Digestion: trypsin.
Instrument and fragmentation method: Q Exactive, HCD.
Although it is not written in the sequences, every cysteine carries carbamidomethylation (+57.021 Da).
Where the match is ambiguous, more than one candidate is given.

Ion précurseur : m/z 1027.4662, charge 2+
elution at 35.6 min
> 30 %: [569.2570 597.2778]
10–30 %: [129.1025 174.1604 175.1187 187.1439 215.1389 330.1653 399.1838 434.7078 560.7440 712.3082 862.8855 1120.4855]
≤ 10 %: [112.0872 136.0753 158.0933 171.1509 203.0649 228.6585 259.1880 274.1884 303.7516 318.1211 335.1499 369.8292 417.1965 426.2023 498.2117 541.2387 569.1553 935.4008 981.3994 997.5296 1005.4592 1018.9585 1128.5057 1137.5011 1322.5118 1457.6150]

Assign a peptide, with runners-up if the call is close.
#1 TLDSINASDGPDRDVYCR (very high, 99%)

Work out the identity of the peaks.
y9²⁺	569.2570
y4	597.2778
a2	187.1439
y1	175.1187
b2	215.1389
y15²⁺	862.8855
y5	712.3082
b3	330.1653
y9-NH3	1120.4855
b4-H2O	399.1838
y9-NH3²⁺	560.7440
b4	417.1965
y3	498.2117
y2-NH3	318.1211
y2	335.1499
DS internal	203.0649
immonium Y	136.0753
y1-NH3	158.0933
y9	1137.5011
immonium R-NH3	112.0872
precursor-NH3²⁺	1018.9585